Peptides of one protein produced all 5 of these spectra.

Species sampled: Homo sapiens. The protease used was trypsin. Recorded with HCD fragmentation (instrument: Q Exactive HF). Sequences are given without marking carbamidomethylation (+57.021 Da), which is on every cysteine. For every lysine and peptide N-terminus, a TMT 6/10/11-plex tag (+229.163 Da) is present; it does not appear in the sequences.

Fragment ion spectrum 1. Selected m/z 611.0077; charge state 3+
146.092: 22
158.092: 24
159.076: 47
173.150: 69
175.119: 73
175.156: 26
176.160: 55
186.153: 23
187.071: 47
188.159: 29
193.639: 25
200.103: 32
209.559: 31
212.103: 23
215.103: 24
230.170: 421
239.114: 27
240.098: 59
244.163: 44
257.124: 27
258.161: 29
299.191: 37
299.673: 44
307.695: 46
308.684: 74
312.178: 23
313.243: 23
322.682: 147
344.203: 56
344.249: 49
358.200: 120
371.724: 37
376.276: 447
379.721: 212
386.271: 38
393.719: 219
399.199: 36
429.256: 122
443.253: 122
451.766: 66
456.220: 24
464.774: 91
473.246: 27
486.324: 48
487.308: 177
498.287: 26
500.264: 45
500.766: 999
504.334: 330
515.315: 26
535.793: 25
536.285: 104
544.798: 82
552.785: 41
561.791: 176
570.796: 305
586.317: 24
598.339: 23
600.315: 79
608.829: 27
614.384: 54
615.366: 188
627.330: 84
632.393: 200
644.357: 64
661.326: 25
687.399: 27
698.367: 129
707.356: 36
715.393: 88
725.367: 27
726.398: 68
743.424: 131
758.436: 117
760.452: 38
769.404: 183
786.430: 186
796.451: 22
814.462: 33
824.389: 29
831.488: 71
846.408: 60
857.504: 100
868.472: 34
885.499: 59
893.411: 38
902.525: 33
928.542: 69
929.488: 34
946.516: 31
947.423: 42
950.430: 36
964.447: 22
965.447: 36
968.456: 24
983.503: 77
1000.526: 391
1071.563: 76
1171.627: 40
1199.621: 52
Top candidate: REEAAVDAQQQK [99%]
Peak labels:
500.766	b(7)^2+
376.276	y(1)
230.170	cleaved tag
1000.526	b(7)
504.334	y(2)
393.719	b(5)^2+
632.393	y(3)
615.366	y(3)-17
786.430	b(5)
769.404	b(5)-17
487.308	y(2)-17
322.682	b(3)^2+
743.424	y(4)-17
698.367	b(4)-17
443.253	b(6)^2+
358.200	b(4)^2+
758.436	a(5)
536.285	b(8)^2+
857.504	a(6)
715.393	b(4)
627.330	b(3)-17
600.315	b(9)^2+
983.503	b(7)-17
1071.563	b(8)
831.488	y(5)
644.357	b(3)
885.499	b(6)
614.384	y(3)-18
1199.621	b(9)
486.324	y(2)-18
159.076	DA-28 internal
187.071	DA internal
1171.627	a(9)
760.452	y(4)
386.271	b(1)
868.472	b(6)-17
929.488	y(6)-17
814.462	y(5)-17
200.103	AQ internal
946.516	y(6)
258.161	b(2)^2+
687.399	a(4)
257.124	QQ internal
498.287	b(2)-17
515.315	b(2)
193.639	b(1)^2+
215.103	VD internal
456.220	AQQQ internal

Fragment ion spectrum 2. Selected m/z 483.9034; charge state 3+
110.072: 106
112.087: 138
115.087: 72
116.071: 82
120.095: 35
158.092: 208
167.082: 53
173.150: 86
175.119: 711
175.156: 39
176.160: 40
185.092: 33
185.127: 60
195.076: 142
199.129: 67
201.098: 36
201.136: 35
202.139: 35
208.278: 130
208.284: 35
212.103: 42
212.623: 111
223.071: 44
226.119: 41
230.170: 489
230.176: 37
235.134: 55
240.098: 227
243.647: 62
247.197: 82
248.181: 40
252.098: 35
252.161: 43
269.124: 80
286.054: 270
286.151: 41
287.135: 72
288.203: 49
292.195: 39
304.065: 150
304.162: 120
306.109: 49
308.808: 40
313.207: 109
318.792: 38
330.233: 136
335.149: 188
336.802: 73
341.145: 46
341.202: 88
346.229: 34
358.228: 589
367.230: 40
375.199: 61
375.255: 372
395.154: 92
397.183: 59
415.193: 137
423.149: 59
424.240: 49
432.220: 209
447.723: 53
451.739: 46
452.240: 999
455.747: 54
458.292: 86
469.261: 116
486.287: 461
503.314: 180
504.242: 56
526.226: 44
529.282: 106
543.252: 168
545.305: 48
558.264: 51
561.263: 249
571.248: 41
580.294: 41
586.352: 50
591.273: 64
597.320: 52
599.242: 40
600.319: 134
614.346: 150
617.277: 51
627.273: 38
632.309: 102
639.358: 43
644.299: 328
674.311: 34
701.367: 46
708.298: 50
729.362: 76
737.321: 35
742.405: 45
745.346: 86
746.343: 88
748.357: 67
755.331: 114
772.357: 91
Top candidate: QQQQM(ox)EQER [99%]
Peak labels:
175.119	y(1)
358.228	b(1)
230.170	cleaved tag
486.287	b(2)
644.299	y(5)-64
561.263	y(4)
432.220	y(3)
158.092	y(1)-17
543.252	y(4)-18
614.346	b(3)
112.087	Imm-R-17
415.193	y(3)-17
330.233	a(1)
304.162	y(2)
469.261	b(2)-17
772.357	y(6)-64
458.292	a(2)
287.135	y(2)-17
597.320	b(3)-17
586.352	a(3)
708.298	y(5)
742.405	b(4)
286.151	y(2)-18

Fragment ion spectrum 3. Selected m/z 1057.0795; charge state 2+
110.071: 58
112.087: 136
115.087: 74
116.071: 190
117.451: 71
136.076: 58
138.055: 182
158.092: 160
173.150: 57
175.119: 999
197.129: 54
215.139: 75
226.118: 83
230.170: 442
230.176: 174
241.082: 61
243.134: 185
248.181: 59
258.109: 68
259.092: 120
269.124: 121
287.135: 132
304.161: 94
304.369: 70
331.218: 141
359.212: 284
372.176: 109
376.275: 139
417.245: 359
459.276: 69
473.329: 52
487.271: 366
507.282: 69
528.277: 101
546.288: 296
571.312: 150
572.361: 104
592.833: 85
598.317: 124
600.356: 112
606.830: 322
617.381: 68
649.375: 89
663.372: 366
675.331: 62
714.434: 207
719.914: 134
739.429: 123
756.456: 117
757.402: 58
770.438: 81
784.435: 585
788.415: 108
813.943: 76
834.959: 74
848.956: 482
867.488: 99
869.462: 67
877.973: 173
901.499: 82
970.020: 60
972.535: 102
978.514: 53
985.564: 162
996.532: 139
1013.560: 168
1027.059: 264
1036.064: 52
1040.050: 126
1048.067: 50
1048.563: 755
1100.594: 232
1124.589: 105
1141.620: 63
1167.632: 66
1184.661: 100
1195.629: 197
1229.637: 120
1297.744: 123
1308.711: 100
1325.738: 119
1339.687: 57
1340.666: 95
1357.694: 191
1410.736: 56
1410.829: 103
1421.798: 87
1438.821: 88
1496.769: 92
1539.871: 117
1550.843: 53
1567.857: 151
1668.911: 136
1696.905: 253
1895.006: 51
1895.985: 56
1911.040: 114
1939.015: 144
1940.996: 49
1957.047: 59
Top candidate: EQLRQEQALLEEIER [99%]
Peak labels:
175.119	y(1)
1048.563	precursor-17^2+
784.435	b(11)^2+
848.956	b(12)^2+
230.170	cleaved tag
663.372	b(9)^2+
487.271	b(2)
417.245	y(3)
606.830	b(8)^2+
546.288	y(4)
359.212	b(1)
1696.905	b(12)
1100.594	y(9)
1195.629	b(8)-17
1357.694	y(11)
243.134	LE internal
877.973	y(14)^2+
1013.560	b(6)
985.564	a(6)
158.092	y(1)-17
1567.857	b(11)
571.312	b(7)^2+
331.218	a(1)
996.532	b(6)-17
112.087	Imm-R-17
1668.911	a(12)
719.914	b(10)^2+
287.135	y(2)-17
598.317	b(8)-17^2+
1297.744	a(9)
739.429	b(4)-17
259.092	EE internal
1229.637	y(10)
1325.738	b(9)
756.456	b(4)
1539.871	a(11)
600.356	b(3)
372.176	LEE internal
788.415	y(6)
1124.589	b(7)-17
572.361	a(3)
1410.829	a(10)
972.535	y(8)
528.277	y(4)-18
1308.711	b(9)-17
867.488	b(5)-17
1340.666	y(11)-17
304.161	y(2)
1496.769	y(12)-17
1438.821	b(10)
1421.798	b(10)-17
901.499	y(7)
813.943	y(13)^2+
215.139	LE-28 internal
459.276	a(2)
258.109	QE internal
869.462	y(14)-17^2+
1141.620	b(7)
675.331	y(5)
241.082	EE-18 internal
970.020	b(14)^2+
757.402	y(12)^2+
1339.687	y(11)-18
1550.843	b(11)-17
1048.067	precursor-18^2+

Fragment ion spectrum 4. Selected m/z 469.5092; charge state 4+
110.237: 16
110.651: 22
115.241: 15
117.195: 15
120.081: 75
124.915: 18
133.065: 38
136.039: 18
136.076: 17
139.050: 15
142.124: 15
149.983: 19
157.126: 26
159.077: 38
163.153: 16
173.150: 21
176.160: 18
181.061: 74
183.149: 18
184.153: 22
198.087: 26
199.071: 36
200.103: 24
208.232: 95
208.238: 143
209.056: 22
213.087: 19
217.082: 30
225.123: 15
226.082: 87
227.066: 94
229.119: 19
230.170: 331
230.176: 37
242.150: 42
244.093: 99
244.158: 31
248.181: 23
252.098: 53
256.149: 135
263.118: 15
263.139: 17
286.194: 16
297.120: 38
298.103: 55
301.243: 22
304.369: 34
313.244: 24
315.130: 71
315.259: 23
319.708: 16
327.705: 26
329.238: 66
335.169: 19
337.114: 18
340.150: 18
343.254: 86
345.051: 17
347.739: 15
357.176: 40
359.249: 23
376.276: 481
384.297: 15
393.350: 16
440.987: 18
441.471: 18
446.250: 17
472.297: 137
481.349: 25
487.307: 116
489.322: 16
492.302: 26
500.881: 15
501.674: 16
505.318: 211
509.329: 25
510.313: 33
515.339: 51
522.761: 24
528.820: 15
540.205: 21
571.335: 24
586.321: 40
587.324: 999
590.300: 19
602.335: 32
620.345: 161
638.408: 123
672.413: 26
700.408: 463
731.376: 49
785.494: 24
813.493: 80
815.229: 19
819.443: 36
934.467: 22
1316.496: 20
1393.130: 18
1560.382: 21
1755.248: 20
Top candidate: LEDLLQDAQDEK [99%]
Peak labels:
587.324	b(3)
376.276	y(1)
700.408	b(4)
230.170	cleaved tag
505.318	y(2)
620.345	y(3)
472.297	b(2)
487.307	y(2)-18
244.093	QD internal
343.254	b(1)
813.493	b(5)
315.130	QDA internal
731.376	y(4)-17
242.150	LQ internal
357.176	LQD internal
819.443	y(5)
602.335	y(3)-18
244.158	y(2)-18^2+
672.413	a(4)
785.494	a(5)
200.103	AQ internal
522.761	y(7)-18^2+
315.259	a(1)
359.249	y(1)-17
934.467	y(6)
229.119	DL internal

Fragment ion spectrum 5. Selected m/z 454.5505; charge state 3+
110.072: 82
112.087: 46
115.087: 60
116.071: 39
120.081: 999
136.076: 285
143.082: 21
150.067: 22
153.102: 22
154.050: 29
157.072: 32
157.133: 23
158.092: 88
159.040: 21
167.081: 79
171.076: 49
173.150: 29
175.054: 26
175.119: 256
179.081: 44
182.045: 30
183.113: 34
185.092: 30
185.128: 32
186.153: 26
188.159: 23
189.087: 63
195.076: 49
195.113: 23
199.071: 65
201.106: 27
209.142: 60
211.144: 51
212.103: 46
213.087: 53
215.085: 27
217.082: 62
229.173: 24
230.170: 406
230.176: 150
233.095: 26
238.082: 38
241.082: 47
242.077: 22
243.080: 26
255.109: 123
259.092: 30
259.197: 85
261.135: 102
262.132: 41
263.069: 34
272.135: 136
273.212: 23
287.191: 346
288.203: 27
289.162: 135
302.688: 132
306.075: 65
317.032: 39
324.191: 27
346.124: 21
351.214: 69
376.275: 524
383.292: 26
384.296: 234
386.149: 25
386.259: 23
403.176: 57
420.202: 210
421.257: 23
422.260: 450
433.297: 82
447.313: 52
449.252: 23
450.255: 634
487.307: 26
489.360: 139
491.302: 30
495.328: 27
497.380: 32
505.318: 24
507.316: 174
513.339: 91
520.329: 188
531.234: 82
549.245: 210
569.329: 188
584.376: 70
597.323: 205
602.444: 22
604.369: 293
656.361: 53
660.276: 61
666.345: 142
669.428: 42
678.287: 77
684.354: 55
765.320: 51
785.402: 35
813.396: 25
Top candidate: GYFSEEMNR [99%]
Peak labels:
120.081	Imm-F
450.255	b(2)
422.260	a(2)
230.170	cleaved tag
287.191	b(1)
136.076	Imm-Y
175.119	y(1)
549.245	y(4)
420.202	y(3)
597.323	b(3)
569.329	a(3)
666.345	b(4)-18
272.135	y(2)-17
289.162	y(2)
158.092	y(1)-17
259.197	a(1)
531.234	y(4)-18
678.287	y(5)
199.071	SE-18 internal
189.087	SE-28 internal
217.082	SE internal
660.276	y(5)-18
403.176	y(3)-17
684.354	b(4)
656.361	a(4)
765.320	y(6)
241.082	EE-18 internal
112.087	Imm-R-17
785.402	a(5)
259.092	EE internal
813.396	b(5)
346.124	SEE internal

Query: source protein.
Plectin (PLEC, Q15149).